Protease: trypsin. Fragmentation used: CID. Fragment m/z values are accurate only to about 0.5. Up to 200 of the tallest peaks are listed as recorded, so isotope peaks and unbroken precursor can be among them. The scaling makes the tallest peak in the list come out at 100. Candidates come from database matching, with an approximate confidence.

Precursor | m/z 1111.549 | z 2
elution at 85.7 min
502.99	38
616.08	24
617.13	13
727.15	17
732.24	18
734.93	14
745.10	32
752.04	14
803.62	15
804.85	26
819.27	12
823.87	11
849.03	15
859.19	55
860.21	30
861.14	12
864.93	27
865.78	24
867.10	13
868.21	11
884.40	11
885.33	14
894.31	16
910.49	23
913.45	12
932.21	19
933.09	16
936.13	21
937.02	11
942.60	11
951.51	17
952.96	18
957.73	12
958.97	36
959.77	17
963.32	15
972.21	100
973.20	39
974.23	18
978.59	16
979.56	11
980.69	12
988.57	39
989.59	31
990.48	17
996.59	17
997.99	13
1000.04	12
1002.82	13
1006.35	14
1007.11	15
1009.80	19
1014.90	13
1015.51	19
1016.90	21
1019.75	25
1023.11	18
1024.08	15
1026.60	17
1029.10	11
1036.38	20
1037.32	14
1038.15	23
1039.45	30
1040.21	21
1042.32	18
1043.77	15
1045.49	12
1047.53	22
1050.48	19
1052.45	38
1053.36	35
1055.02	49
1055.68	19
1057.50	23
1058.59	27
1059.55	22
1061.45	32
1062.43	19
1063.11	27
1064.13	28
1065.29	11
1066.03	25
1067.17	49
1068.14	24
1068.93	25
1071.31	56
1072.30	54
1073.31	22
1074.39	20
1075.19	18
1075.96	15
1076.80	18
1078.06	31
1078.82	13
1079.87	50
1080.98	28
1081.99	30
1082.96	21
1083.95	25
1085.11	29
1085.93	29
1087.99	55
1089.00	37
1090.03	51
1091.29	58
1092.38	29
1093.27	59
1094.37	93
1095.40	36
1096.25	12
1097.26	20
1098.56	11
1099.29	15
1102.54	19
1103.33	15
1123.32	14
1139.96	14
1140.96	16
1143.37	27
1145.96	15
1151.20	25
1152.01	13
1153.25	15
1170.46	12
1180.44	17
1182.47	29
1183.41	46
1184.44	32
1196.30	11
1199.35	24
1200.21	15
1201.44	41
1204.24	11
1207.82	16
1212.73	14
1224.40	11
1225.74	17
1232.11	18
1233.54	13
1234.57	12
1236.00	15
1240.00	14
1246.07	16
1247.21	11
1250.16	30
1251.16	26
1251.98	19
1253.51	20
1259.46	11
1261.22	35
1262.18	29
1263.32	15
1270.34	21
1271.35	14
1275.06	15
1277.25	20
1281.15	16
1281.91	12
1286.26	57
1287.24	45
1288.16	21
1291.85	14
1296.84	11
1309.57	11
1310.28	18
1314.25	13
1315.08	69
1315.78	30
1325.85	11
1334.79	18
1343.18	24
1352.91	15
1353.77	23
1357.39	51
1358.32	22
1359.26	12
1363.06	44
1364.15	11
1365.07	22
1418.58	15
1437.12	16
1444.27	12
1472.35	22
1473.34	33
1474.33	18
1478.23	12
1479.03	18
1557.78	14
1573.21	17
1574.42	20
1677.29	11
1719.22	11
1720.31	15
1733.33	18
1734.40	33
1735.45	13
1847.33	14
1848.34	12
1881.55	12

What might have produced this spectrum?
1) LPMFGCTDASQVLNELQEVK (prob. 0.99)

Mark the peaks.
502.99	y4
616.08	y5
617.13	y5 iso1
727.15	y6-H2O
745.10	y6
859.19	y7
860.21	y7 iso1
936.13	b9
937.02	b9 iso1
972.21	y8
973.20	y8 iso1
1023.11	b10
1024.08	b10 iso1
1055.02	y19++
1071.31	y9
1102.54	p-H2O++
1151.20	b11
1152.01	b11 iso1
1199.35	y10
1200.21	y10 iso1
1250.16	b12
1251.16	b12 iso1
1286.26	y11
1287.24	y11 iso1
1357.39	y12
1358.32	y12 iso1

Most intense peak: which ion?
m/z 972.21 is due to y8, that is, the last 8 residues (LNELQEVK), charge 1+.

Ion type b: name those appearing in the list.
b9, b10, b11 and b12.

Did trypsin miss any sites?
No.